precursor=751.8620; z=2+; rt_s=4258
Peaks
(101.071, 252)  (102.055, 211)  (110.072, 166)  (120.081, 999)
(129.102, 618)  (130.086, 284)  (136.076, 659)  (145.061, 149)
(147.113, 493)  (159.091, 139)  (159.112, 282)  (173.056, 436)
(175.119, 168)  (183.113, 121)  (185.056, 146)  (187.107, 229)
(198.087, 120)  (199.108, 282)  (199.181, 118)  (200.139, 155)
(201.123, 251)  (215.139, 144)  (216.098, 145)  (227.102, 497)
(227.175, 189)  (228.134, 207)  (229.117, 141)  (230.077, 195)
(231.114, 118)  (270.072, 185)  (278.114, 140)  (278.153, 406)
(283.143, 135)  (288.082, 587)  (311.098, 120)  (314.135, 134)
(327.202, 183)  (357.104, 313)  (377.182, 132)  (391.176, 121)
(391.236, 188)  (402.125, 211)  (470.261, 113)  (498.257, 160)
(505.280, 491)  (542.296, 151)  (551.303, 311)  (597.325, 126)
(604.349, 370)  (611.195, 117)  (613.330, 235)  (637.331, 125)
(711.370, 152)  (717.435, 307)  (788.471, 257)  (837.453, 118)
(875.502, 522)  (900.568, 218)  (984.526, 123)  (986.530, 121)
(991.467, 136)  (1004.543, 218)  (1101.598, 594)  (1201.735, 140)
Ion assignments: y1 +K = 147.11, y2 +M = 278.15, y3 +I = 391.24, y4 +N = 505.28, y5 +V = 604.35, y6 +L = 717.44, y7 +A = 788.47, y8 +S = 875.50, y9 +E = 1004.54, y10 +P = 1101.60, y10^2 = 551.30, b2 +DG = 173.06, b3 +D = 288.08, b4 +N = 402.13, y1-18 = 129.10, y1-17 = 130.09, y9-18 = 986.53, y10-18^2 = 542.30, b3-18 = 270.07, b6-17 = 611.20, a2 = 145.06, PE-28 internal = 199.11, NI-28 internal = 200.14, PE internal = 227.10, NI internal = 228.13, DN internal = 230.08, PES internal = 314.14, LVN internal = 327.20, PESAL internal = 498.26, PESALV internal = 597.33, imm. E = 102.06
Ranked matches:
  DGDNPESALVNIMK (99%)
Mods: none
Elemental formula: C62H103N17O24S
Share of listed intensity explained: 58%
Cleavages seen: 12 of 13
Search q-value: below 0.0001
Species: Drosophila melanogaster
Neutral mass: 1501.709 Da
Order not shown by the fragments: D1-G2

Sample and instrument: This sample is of Drosophila melanogaster origin. The protease used was trypsin. Spectra from Q Exactive, fragmentation method HCD.